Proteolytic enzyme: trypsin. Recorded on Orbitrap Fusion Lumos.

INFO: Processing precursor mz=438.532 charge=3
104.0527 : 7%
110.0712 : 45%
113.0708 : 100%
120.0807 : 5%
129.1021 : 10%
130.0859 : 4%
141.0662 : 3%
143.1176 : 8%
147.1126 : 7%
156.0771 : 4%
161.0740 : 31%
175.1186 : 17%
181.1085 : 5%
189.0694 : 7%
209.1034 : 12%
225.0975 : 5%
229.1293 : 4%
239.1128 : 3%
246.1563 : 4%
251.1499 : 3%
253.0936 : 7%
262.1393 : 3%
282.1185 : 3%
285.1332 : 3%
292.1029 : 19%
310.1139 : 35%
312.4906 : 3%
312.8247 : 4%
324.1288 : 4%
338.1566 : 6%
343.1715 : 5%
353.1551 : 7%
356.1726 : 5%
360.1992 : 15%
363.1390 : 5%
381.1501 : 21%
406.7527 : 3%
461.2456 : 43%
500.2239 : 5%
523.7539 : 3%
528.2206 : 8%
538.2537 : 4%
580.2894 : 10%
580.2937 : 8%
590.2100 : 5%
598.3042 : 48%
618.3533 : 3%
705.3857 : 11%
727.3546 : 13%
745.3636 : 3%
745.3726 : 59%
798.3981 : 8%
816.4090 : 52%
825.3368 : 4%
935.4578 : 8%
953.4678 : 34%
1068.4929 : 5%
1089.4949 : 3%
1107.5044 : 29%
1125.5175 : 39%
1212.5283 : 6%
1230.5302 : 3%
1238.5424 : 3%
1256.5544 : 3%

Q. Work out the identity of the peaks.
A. 175.1186 y1, 246.1563 y2, 360.1992 y3, 461.2456 y4, 598.3042 y5, 745.3726 y6, 816.4090 y7, 953.4678 y8, 1068.4929 y9, 1125.5175 y10, 1256.5544 y11, 189.0694 b2, 229.1293 y2-NH3, 343.1715 y3-NH3, 580.2937 y5-H2O, 798.3981 y7-H2O, 935.4578 y8-H2O, 1107.5044 y10-H2O, 1238.5424 y11-H2O, 161.0740 a2, 181.1085 internal HA-CO, 209.1034 internal HA, 225.0975 internal DH-CO, 239.1128 internal HT, 253.0936 internal DH, 285.1332 internal FH, 310.1139 internal GDH, 324.1288 internal DHA, 353.1551 internal HTN, 356.1726 internal HAF, 381.1501 internal GDHA, 500.2239 internal FHTN, 104.0527 immonium M, 110.0712 immonium H, 120.0807 immonium F

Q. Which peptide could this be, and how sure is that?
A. GMGDHAFHTNAR (99%)